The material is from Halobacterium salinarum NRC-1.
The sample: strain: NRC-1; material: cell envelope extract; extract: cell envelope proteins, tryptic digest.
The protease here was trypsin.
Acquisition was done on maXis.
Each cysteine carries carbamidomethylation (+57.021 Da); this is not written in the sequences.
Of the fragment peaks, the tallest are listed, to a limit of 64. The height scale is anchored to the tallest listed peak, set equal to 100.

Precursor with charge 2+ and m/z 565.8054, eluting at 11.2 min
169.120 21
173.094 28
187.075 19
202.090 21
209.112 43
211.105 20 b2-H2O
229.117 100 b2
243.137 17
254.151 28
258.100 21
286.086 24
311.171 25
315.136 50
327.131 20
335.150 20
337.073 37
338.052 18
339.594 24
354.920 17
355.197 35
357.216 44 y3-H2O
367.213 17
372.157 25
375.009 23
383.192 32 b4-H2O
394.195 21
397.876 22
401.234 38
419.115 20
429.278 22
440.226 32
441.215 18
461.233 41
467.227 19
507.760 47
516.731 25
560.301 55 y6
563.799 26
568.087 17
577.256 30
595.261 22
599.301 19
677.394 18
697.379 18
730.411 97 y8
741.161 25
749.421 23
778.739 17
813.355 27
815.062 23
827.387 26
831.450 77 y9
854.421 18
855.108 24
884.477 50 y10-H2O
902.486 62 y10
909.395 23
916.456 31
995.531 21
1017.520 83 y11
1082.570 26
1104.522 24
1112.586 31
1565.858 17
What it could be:
- IDATGLGGAEVK (confidence 90%)
Molecular formula: C48H83N13O18 | Calculated monoisotopic mass: 1129.5979 Da | Precursor mass error: -1.5 ppm | Bonds covered: 5 of 11 | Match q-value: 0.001 | Protein: Protein-export membrane protein SecD (secD, Q9HNR0) | Species: Halobacterium salinarum | Neutral mass: 1129.596 Da